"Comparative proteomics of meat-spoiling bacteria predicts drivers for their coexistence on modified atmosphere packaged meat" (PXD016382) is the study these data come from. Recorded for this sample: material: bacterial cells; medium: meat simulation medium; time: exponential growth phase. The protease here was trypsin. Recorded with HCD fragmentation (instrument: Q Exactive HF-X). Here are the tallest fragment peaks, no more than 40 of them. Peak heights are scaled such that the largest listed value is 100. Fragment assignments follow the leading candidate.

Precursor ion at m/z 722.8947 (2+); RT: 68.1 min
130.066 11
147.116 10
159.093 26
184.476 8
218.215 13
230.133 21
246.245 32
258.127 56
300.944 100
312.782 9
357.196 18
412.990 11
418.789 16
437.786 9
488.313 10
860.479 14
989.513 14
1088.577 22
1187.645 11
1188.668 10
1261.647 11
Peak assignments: [(147.116, "y1 +K"), (488.313, "y4 +DLI"), (860.479, "y6 +WW"), (989.513, "y7 +E"), (1088.577, "y8 +V"), (1187.645, "y9 +V"), (258.127, "b2 +WA"), (357.196, "b3 +V"), (230.133, "a2"), (159.093, "imm. W")]
Possible sequences: {"WAVVEWWDLIK": 0.99}
Modifications: none
Mass error: +13.7 ppm
Matched intensity: 47%
Cleavages seen: 6 of 10
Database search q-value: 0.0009
Protein match: tRNA dimethylallyltransferase (miaA, A0AAW9JUI8)
Location: 286-296
Neutral mass: 1443.775 Da
Residues whose order the peaks leave open: W1-A2, D8-I10